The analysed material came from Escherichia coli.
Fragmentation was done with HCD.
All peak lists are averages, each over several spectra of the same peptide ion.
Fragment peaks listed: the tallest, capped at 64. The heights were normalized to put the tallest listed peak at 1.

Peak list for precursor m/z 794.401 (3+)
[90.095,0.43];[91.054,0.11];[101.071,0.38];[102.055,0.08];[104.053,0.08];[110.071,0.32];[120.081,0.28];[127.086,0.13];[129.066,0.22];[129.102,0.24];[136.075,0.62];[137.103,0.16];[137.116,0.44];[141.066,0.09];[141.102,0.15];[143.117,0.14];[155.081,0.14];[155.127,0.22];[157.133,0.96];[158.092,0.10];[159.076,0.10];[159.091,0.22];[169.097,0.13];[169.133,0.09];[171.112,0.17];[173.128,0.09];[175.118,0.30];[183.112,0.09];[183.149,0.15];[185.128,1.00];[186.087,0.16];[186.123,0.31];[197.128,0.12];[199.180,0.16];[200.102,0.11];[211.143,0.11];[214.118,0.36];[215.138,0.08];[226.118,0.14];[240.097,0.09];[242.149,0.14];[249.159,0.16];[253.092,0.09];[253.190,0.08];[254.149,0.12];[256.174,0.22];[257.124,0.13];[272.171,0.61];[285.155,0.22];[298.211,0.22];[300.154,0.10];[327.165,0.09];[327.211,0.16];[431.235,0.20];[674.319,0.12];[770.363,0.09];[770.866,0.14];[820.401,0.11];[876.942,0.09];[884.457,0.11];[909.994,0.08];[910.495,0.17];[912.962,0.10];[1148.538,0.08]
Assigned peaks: 185.128 = b2, 298.211 = b3, 820.401 = b16^2, 157.133 = a2, 242.149 = internal-LAG, 110.071 = imm. H, 120.081 = imm. F, 136.075 = imm. Y
Likeliest peptide: ALLAGQ[+0.9840]SGISLIDHFDTSAYATK[+0.9840]
Confidence in the match: 0.60